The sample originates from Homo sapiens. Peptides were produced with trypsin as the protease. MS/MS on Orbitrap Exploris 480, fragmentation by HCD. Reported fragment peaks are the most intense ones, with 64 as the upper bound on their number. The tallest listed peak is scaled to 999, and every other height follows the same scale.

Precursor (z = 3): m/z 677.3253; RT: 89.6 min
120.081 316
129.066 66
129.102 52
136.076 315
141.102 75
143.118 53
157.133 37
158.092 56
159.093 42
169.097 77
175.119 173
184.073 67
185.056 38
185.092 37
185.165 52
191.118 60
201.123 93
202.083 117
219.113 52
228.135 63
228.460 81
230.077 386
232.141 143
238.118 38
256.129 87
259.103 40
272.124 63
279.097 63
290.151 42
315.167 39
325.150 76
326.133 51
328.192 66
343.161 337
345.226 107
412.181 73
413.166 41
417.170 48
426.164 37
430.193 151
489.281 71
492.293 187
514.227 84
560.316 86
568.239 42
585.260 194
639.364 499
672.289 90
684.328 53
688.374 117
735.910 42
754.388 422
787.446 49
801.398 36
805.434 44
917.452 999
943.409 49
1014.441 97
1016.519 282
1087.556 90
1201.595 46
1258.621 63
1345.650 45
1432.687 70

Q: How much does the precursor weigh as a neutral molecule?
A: That works out to 2028.954 Da: (m/z − 1.00728) × 3.

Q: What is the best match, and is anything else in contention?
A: NDLSPASSGNAVYDFFIGR (confidence 0.99)

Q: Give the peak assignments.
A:
ion	m/z
Imm-F	120.081
Imm-Y	136.076
internal-PA-CO	141.102
y1-NH3	158.092
internal-PA	169.097
y1	175.119
internal-SP	185.092
internal-LS	201.123
a2	202.083
b2	230.077
y2	232.141
internal-SPA-H2O	238.118
internal-SPA	256.129
internal-SGN	259.103
internal-YD	279.097
a3	315.167
b3-H2O	325.150
b3-NH3	326.133
b3	343.161
y3	345.226
b4-H2O	412.181
b4-NH3	413.166
internal-YDF	426.164
b4	430.193
y4	492.293
internal-PASSGN	514.227
y5	639.364
y6	754.388
y7	917.452
b10	943.409
b11	1014.441
y8	1016.519
y9	1087.556
y10	1201.595
y11	1258.621
y12	1345.650
y13	1432.687

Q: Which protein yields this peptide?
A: Delta(14)-sterol reductase LBR (LBR, Q14739), residues 354 to 372.